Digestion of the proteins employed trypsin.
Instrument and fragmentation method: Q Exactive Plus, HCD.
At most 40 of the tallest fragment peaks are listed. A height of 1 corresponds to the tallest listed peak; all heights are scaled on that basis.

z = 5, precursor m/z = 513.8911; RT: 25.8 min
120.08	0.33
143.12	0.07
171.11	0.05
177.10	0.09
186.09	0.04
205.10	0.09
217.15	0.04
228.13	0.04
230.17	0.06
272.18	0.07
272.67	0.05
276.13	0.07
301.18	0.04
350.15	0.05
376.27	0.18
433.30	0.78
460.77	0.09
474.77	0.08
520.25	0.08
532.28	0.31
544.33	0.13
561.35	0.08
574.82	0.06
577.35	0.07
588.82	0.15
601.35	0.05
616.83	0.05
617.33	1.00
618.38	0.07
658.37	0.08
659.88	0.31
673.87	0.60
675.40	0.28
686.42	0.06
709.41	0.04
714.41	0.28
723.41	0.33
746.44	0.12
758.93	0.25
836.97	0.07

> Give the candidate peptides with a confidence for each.
(tmt)-FLSHPHDLGIVAVGFAGGQGK(tmt) [0.99]

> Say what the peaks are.
120.08  imm(F)
143.12  int(LG-28)
171.11  int(LG)
177.10  int(GF-28)
186.09  int(GQ)
205.10  int(GF)
217.15  y2^2
228.13  int(AVG)
230.17  cleaved tag
272.67  y3-17^2
276.13  int(GFA)
301.18  y4-17^2
350.15  int(PHD)
376.27  y1
433.30  y2
474.77  b6^2
520.25  int(PHDLG)
532.28  b7^2
544.33  y3-17
561.35  y3
577.35  b3
588.82  b8^2
601.35  y4-17
617.33  b9^2
618.38  y4
658.37  y5-17
673.87  b10^2
675.40  y5
686.42  a4
714.41  b4
723.41  b11^2
746.44  y6
758.93  b12^2
836.97  b14^2

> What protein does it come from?
Arginase (CTHT_0049080, G0SB67, Chaetomium thermophilum), residues 52 to 72.